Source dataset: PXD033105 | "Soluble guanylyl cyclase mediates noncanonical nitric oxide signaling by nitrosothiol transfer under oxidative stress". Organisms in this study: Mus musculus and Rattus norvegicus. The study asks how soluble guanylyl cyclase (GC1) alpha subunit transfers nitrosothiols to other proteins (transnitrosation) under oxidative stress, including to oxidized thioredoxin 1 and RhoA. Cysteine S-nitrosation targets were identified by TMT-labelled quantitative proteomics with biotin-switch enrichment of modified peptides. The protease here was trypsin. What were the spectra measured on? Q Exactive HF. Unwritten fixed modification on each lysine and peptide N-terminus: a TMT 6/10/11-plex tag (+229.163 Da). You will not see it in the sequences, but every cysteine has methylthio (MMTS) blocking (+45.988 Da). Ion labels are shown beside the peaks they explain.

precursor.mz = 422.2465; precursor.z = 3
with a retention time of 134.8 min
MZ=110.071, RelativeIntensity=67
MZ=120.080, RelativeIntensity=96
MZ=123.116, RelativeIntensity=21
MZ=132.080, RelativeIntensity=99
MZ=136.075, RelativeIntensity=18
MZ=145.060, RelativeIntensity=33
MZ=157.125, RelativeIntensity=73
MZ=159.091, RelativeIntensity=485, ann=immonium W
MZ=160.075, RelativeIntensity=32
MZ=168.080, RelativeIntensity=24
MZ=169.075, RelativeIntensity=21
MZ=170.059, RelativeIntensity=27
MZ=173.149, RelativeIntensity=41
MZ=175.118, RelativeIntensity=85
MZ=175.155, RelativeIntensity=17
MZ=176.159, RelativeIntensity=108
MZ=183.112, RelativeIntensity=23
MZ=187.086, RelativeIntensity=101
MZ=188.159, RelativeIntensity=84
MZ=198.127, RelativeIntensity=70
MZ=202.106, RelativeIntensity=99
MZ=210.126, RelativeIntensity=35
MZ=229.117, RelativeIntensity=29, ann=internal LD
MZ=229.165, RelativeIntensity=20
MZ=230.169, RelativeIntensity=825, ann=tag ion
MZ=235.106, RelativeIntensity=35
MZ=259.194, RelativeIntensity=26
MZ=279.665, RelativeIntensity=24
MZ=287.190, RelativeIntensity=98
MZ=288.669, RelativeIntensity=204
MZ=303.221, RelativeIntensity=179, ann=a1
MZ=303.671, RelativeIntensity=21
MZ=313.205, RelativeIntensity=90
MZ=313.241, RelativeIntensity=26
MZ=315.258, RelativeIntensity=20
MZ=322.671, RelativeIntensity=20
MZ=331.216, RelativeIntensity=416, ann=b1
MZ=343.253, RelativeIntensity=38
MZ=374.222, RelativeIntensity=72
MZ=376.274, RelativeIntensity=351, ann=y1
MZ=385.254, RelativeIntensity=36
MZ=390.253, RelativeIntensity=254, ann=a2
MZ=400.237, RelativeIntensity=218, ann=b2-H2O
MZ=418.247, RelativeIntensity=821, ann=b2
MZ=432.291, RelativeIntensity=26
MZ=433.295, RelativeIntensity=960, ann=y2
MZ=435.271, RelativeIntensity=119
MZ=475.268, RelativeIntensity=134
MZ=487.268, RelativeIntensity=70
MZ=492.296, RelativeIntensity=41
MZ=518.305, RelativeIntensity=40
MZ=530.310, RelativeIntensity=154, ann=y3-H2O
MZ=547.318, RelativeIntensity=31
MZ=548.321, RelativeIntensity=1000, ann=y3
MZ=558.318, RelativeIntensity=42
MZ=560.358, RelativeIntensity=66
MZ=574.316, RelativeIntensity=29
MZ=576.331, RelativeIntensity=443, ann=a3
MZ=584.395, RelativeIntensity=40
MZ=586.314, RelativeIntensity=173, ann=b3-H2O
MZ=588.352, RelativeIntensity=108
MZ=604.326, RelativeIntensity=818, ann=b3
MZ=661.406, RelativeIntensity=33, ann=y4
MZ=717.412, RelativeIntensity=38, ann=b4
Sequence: TSWLDGK
Confidence in the match: 0.99
Modifications: only the fixed ones; Monoisotopic mass: 1263.7229 Da; Mass error: -4.1 ppm; Bond coverage: 6 of 6; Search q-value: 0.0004